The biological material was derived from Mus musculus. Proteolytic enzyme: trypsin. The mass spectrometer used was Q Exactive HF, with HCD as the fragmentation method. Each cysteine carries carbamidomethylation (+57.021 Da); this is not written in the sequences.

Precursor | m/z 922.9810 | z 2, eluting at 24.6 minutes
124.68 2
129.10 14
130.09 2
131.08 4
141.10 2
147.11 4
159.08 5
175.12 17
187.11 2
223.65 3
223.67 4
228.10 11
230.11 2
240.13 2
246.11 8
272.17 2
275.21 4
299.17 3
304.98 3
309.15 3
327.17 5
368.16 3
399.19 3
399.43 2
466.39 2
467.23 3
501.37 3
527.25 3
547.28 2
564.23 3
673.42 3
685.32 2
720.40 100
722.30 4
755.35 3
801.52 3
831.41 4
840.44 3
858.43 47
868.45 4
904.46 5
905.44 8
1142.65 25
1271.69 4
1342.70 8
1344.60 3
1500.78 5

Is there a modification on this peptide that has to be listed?
No, there is none to report.

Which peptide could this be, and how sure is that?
{"SASVSAAEPEDKGDIIKK": "99%"}

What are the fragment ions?
ion	m/z
y10	1142.65
y1-H2O	129.10
b3-H2O	228.10
b3	246.11
y12	1342.70
b2	159.08
b4-H2O	327.17
y14	1500.78
y1	147.11
y2	275.21
y11	1271.69
a2	131.08
y7	801.52
b14	1344.60
y6	673.42
y4	501.37
b8-H2O	685.32
internal SAA	230.11
y1-NH3	130.09

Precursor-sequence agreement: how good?
The error is -2.9 ppm relative to the theoretical m/z of 922.9836.

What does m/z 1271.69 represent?
It is y11 at m/z 1271.69: the last 11 residues (EPEDKGDIIKK), charge 1+.

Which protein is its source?
Intermembrane lipid transfer protein VPS13A (Vps13a, Q5H8C4), residues 1017 to 1034.

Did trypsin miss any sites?
2 left uncut: after K12 and K17.